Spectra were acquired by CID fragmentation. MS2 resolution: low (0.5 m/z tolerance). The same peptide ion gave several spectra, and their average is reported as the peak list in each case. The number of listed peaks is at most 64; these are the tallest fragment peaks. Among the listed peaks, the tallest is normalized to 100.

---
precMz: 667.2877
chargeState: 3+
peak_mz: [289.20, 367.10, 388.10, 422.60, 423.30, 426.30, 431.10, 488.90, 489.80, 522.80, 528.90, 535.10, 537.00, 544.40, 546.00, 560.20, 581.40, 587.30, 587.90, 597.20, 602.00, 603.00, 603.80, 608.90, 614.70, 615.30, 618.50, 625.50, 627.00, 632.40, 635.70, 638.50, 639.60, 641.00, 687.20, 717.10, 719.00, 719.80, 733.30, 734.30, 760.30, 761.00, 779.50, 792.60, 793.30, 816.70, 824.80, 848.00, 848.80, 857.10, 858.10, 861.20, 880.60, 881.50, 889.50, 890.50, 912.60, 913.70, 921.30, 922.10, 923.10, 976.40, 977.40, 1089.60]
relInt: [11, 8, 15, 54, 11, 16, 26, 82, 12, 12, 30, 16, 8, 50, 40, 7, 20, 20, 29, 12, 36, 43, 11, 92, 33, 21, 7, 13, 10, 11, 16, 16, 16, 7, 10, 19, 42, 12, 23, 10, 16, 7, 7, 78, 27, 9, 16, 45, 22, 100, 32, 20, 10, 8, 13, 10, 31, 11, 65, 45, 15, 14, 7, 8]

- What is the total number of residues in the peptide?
  Residue count: 18.

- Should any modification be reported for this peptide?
  Yes. Modification list: oxidation on M5 and oxidation on M6.

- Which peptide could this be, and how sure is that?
  SAEEM(ox)M(ox)SIIDQGSYHGGR
Match probability: 99%

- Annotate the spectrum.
  289.20 y3
426.30 y4
488.90 y9²⁺
528.90 y14³⁺
602.00 y11²⁺
614.70 y16³⁺
625.50 b11-H2O²⁺
638.50 y17³⁺
719.00 y13²⁺
733.30 y7
734.30 y7+i
792.60 y14²⁺
857.10 y15²⁺
861.20 y8
921.30 y16²⁺
976.40 y9
977.40 y9+i
1089.60 y10

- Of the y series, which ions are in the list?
  y3, y4, y7, y8, y9, y10, y11, y13, y14, y15, y16 and y17.

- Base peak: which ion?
  The ion y15²⁺ gives the peak at m/z 857.10; it corresponds to the last 15 residues (EMMSIIDQGSYHGGR), charge 2+.